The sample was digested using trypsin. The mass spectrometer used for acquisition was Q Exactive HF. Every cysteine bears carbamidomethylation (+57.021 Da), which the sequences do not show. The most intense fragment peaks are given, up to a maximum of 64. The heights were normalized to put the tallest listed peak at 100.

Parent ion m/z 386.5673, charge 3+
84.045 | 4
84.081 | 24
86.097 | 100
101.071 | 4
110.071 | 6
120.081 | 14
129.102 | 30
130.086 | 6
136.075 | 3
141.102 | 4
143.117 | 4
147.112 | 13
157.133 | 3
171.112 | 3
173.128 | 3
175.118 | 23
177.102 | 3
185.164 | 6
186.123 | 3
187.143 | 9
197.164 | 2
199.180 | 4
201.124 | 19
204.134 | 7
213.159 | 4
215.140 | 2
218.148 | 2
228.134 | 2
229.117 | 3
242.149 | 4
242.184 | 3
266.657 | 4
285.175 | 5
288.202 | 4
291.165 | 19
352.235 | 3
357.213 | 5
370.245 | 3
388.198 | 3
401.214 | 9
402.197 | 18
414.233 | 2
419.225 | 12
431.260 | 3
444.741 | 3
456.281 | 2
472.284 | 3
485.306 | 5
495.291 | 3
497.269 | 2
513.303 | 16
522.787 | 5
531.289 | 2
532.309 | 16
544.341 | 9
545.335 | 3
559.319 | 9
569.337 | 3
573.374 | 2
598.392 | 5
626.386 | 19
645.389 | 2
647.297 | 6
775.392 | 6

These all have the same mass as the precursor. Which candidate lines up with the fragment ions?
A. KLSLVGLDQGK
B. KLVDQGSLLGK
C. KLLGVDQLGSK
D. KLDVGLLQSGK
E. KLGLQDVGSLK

Pick D, KLDVGLLQSGK.

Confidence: 99%
Labelled peaks: y1 at 147.112; y2 at 204.134; y3 at 291.165; y4 at 419.225; y5 at 532.309; y5²⁺ at 266.657; y6 at 645.389; b2 at 242.184; b3 at 357.213; b4 at 456.281; b5 at 513.303; b6 at 626.386; y1-H2O at 129.102; y1-NH3 at 130.086; y2-H2O at 186.123; y4-H2O at 401.214; y4-NH3 at 402.197; b5-H2O at 495.291; a5 at 485.306; a6 at 598.392; internal GL-CO at 143.117; internal GL at 171.112; internal LD-CO at 201.124; internal LD at 229.117; internal LQ at 242.149; imm(Q-NH3) at 84.045; imm(K-NH3) at 84.081; imm(L/I) at 86.097; imm(Q) at 101.071